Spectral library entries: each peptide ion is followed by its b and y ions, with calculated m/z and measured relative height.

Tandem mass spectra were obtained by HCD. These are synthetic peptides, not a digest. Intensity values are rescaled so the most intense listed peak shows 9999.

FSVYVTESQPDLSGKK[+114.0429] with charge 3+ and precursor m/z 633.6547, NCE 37
235.108  2500 <b2> / 261.156  3200 <y1> / 334.176  1600 <b3> /
389.251  2900 <y2> / 429.738  2099 <y7++> / 446.272  4399 <y3> /
497.239  1400 <b4> / 533.304  6098 <y4> / 596.308  400 <b5> /
646.388  3701 <y5> / 697.356  300 <b6> / 761.415  2800 <y6> /
826.398  200 <b7> / 858.468  9999 <y7> / 1073.559  700 <y9> /
1202.601  200 <y10> / 1303.649  400 <y11>

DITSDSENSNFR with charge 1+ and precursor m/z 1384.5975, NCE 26
175.119  900 <y1> / 322.187  400 <y2> / 436.230  300 <y3> /
523.262  400 <y4> / 637.305  1999 <y5> / 853.380  9999 <y7> /
949.375  400 <b9> / 968.407  300 <y8> / 1210.486  400 <b11> /
1269.571  5497 <y11>

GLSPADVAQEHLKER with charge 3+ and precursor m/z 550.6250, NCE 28
171.113  2444 <b2> / 175.119  555 <y1> / 258.145  1445 <b3> /
304.162  333 <y2> / 341.703  222 <y5++> / 355.198  222 <b4> /
432.257  445 <y3> / 470.254  222 <y7++> / 505.773  1556 <y8++> /
555.307  1667 <y9++> / 612.820  3890 <y10++> / 640.330  333 <b7> /
648.339  5333 <y11++> / 682.399  555 <y5> / 696.865  9999 <y12++> /
711.367  2001 <b8> / 740.381  6331 <y13++> / 811.442  555 <y6> /
939.501  555 <y7> / 1010.538  667 <y8> / 1109.606  222 <y9>

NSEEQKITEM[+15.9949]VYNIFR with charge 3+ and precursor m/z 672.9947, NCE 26
175.119  1200 <y1> / 202.082  4199 <b2> / 322.187  1500 <y2> /
331.125  1500 <b3> / 356.692  600 <y5++> / 435.271  1200 <y3> /
460.167  800 <b4> / 465.730  200 <b8++> / 479.744  1400 <y7++> /
530.251  700 <b9++> / 544.266  600 <y8++> / 549.314  4199 <y4> /
588.226  500 <b5> / 603.769  2700 <b10++> / 651.332  500 <y10++> /
653.303  1100 <b11++> / 712.378  9999 <y5> / 715.379  1999 <y11++> /
779.408  3100 <y12++> / 811.446  3701 <y6> / 829.405  1200 <b7> /
843.930  5297 <y13++> / 848.398  300 <b14++> / 908.451  7402 <y14++> /
930.453  700 <b8> / 951.967  1600 <y15++> / 958.482  2099 <y7> /
1059.495  600 <b9> / 1087.524  700 <y8> / 1188.572  1200 <y9> /
1206.531  500 <b10> / 1301.656  200 <y10>

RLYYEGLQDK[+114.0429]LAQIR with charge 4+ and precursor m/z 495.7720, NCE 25
175.119  1600 <y1> / 208.634  300 <y3++> / 217.132  200 <b3++> /
244.153  600 <y4++> / 270.192  1000 <b2> / 288.203  2600 <y2> /
362.540  300 <y8+++> / 363.184  800 <b5++> / 391.695  500 <b6++> /
400.235  300 <y9+++> / 416.262  6601 <y3> / 419.242  200 <y10+++> /
421.764  800 <y6++> / 433.256  8197 <b3> / 448.237  500 <b7++> /
460.902  200 <b10+++> / 479.277  1899 <y7++> / 487.299  9999 <y4> /
522.275  1000 <b12+++> / 543.307  2600 <y8++> / 569.780  400 <b9++> /
596.319  9599 <b4> / 599.849  1600 <y9++> / 600.383  3501 <y5> /
628.359  6801 <y10++> / 690.849  1999 <b10++> / 692.881  2099 <y11++> /
725.362  3200 <b5> / 747.391  1100 <b11++> / 774.412  300 <y12++> /
782.383  7597 <b6> / 842.521  600 <y6> / 895.467  2199 <b7> /
957.548  1200 <y7> / 1023.526  800 <b8> / 1138.553  400 <b9>

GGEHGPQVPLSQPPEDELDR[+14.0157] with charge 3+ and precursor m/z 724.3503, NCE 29
189.135  500 <y1> / 381.152  200 <b4> / 381.680  200 <b8++> /
417.246  100 <y3> / 430.206  1300 <b9++> / 438.173  200 <b5> /
444.209  1000 <y7++> / 486.749  700 <b10++> / 492.735  9999 <y8++> /
530.265  400 <b11++> / 546.288  300 <y4> / 594.294  500 <b12++> /
642.820  200 <b13++> / 661.315  300 <y5> / 663.284  700 <b7> /
705.349  700 <y12++> / 762.353  4399 <b8> / 790.358  300 <y6> /
859.406  200 <b9> / 887.411  2199 <y7> / 972.490  900 <b10> /
984.463  6098 <y8> / 1059.522  400 <b11> / 1112.522  200 <y9> /
1187.580  1800 <b12> / 1199.554  400 <y10>

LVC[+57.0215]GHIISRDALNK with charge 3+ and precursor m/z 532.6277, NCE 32
147.113  1500 <y1> / 213.160  1300 <b2> / 261.156  900 <y2> /
445.277  500 <y4> / 576.303  200 <b10++> / 583.836  1400 <y10++> /
611.822  600 <b11++> / 612.346  2099 <y11++> / 668.364  200 <b12++> /
680.355  300 <b6> / 692.362  9999 <y12++> / 725.385  300 <b13++> /
741.896  2199 <y13++> / 803.437  800 <y7> / 916.521  1100 <y8> /
1029.605  700 <y9>

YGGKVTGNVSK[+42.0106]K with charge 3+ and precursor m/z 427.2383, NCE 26
136.074  9999 <immonium Y> / 147.113  600 <y1> / 221.092  600 <b2> /
252.163  300 <y4++> / 317.218  900 <y2> / 389.198  300 <b8++> /
404.250  4899 <y3> / 501.801  600 <y9++> / 503.319  1800 <y4> /
505.277  100 <b5> / 530.311  1800 <y10++> / 558.822  9799 <y11++> /
606.325  100 <b6> / 617.362  500 <y5> / 663.346  600 <b7> /
674.383  1500 <y6> / 775.431  3000 <y7> / 777.389  1300 <b8> /
874.499  1500 <y8>

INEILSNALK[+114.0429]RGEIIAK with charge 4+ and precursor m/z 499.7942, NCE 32
147.113  1999 <y1> / 218.150  3100 <y2> / 228.134  1999 <b2> /
331.234  1000 <y3> / 357.177  5297 <b3> / 381.240  100 <y9+++> /
393.745  400 <y7++> / 404.919  300 <y10+++> / 442.933  100 <y11+++> /
444.318  700 <y4> / 456.265  200 <b11+++> / 470.261  1700 <b4> /
471.944  300 <y12+++> / 509.639  300 <y13+++> / 514.814  1700 <y8++> /
571.356  3100 <y9++> / 583.345  500 <b5> / 593.676  200 <b15+++> /
606.875  3899 <y10++> / 617.355  200 <b16+++> / 630.382  200 <y6> /
663.896  3601 <y11++> / 670.377  300 <b6> / 707.412  9999 <y12++> /
712.404  400 <b12++> / 763.954  7499 <y13++> / 784.420  200 <b7> /
786.483  200 <y7> / 820.496  2700 <y14++> / 855.457  200 <b8> /
885.018  200 <y15++> / 890.010  800 <b15++> / 1028.621  200 <y8> /
1141.705  100 <y9>

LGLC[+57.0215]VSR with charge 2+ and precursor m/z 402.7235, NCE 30
171.113  1300 <b2> / 175.119  800 <y1> / 261.129  400 <y4++> /
262.151  900 <y2> / 284.197  300 <b3> / 317.671  600 <y5++> /
361.219  2300 <y3> / 521.250  6601 <y4> / 634.334  2700 <y5> /
691.356  9999 <y6>

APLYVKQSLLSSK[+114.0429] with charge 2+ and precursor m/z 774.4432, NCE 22
169.097  900 <b2> / 261.156  6201 <y1> / 282.181  1999 <b3> /
348.188  6498 <y2> / 435.220  9999 <y3> / 445.245  1899 <b4> /
544.313  2099 <b5> / 548.304  3798 <y4> / 633.856  1400 <y10++> /
661.388  1300 <y5> / 672.408  1100 <b6> / 690.398  1899 <y11++> /
738.925  3501 <y12++> / 748.420  1300 <y6> / 800.466  1200 <b7> /
876.479  1300 <y7> / 887.499  1100 <b8> / 1000.583  2800 <b9> /
1004.573  2800 <y8> / 1103.642  2500 <y9> / 1113.667  8998 <b10> /
1200.699  3798 <b11> / 1266.705  1700 <y10> / 1287.731  2300 <b12> /
1379.789  1000 <y11>

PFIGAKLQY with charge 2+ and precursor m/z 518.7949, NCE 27
182.081  5400 <y1> / 245.128  9999 <b2> / 310.140  500 <y2> /
358.213  1899 <b3> / 396.734  300 <y7++> / 415.234  400 <b4> /
423.224  300 <y3> / 428.258  1300 <b8++> / 470.269  200 <y8++> /
486.271  700 <b5> / 551.319  800 <y4> / 614.366  700 <b6> /
622.356  800 <y5> / 679.377  7499 <y6> / 727.450  500 <b7> /
792.461  9701 <y7> / 855.509  2600 <b8> / 939.530  3000 <y8>